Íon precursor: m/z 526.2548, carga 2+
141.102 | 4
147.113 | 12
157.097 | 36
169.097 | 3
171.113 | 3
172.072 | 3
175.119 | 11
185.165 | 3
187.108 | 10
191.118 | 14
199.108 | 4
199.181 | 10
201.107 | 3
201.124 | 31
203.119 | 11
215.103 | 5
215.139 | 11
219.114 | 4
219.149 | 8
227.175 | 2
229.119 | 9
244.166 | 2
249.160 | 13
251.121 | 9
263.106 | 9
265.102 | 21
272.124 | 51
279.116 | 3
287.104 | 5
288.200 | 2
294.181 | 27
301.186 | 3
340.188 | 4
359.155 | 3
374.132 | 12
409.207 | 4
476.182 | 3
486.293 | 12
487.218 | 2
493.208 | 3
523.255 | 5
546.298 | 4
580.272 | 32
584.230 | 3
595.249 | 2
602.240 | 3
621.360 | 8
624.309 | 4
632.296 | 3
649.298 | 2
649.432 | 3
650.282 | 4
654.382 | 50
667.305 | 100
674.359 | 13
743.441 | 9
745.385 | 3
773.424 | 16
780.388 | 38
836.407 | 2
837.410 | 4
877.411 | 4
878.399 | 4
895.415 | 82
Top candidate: GVDLSGNDFK
Match probability: 0.99
Runners-up: nothing close
Mods: none
Theoretical neutral mass: 1050.4982 Da
Mass error: -3.0 ppm
Share of listed intensity explained: 60%
Bond coverage: 8 of 9
Taxon: Homo sapiens
Fragment matches: 147.11 = y1, 157.10 = b2, 172.07 = int GN, 187.11 = int VD-CO, 201.12 = int LS, 215.10 = int VD, 229.12 = int DL, 272.12 = b3, 294.18 = y2, 374.13 = int SGND, 409.21 = y3, 523.26 = y4, 580.27 = y5, 649.30 = y6-H2O, 650.28 = y6-NH3, 667.31 = y6, 780.39 = y7, 877.41 = y8-H2O, 895.42 = y8

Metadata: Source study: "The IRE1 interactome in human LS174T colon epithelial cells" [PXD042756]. Organism of origin: Homo sapiens. Sample details: strain: LS174T; material: colon epithelial cell line. Cleavage enzyme: trypsin. The mass spectrometer used for acquisition was Q Exactive. Processing: isotope clusters collapsed and converted to charge 1; other peaks left as measured.